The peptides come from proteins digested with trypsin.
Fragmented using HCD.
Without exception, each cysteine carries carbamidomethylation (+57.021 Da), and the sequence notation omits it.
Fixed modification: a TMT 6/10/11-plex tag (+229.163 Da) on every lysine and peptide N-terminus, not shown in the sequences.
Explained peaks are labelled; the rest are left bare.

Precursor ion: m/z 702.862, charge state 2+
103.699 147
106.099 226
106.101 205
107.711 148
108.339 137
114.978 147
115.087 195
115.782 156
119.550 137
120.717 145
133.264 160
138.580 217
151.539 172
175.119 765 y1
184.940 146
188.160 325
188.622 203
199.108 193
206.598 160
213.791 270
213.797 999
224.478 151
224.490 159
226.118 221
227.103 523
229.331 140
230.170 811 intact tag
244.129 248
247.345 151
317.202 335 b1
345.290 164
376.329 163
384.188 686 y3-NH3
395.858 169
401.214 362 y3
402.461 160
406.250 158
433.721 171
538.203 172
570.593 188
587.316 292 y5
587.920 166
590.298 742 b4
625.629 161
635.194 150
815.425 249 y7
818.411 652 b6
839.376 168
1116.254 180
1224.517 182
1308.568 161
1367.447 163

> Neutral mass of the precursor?
Result 1403.709 Da; calc: (m/z − 1.00728) × 2.

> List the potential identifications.
STGDLDSVPER, 99%

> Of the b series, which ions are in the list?
b1, b4 and b6.

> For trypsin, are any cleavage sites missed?
It has none.

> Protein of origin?
FI01414p (Mtr3, Q9VW53), residues 106 to 116.